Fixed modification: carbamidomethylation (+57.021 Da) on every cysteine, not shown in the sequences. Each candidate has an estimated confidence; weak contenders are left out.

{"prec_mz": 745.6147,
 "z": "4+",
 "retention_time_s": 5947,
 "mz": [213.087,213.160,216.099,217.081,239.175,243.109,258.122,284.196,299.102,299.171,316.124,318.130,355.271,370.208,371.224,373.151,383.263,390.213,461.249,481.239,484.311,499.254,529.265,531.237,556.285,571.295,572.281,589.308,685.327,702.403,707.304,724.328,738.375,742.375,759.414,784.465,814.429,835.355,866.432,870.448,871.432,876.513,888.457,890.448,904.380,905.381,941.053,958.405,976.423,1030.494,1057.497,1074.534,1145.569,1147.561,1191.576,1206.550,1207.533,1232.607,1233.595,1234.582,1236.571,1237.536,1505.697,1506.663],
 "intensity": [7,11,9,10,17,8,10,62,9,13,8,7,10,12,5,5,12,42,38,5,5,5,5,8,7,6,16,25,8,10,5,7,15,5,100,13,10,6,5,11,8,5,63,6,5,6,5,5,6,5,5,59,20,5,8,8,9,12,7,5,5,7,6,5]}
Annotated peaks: 390.213 = y3, 461.249 = y4, 589.308 = y5, 759.414 = y7, 888.457 = y8, 1074.534 = y9, 1145.569 = y10, 1232.607 = y11, 284.196 = b3, 383.263 = b4, 484.311 = b5, 814.429 = b9, 572.281 = y5-NH3, 870.448 = y8-H2O, 871.432 = y8-NH3, 355.271 = a4, 213.160 = int(IV), 216.099 = int(QS), 217.081 = int(TD), 243.109 = int(NQ), 258.122 = int(AW), 299.171 = int(GLQ), 318.130 = int(TDT), 370.208 = int(GLQA), 373.151 = int(WEG)
Likeliest peptide: VAIVTDTGGVDDKSFNQSAWEGLQAWGK - highly likely
Modifications: none
Formula: C132H199N35O44
Calculated mass: 2978.4410 Da
Precursor mass error: -3.8 ppm
Matched intensity: 68%
Bonds covered: 12 of 27
Protein's organism: Streptococcus mutans
Precursor neutral mass: 2978.430 Da

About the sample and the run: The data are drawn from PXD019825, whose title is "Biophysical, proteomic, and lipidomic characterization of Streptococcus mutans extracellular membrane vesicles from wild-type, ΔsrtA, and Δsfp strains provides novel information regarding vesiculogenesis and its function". The sample was sourced from Streptococcus mutans serotype C. The protease used was trypsin. Data acquired on Q Exactive HF.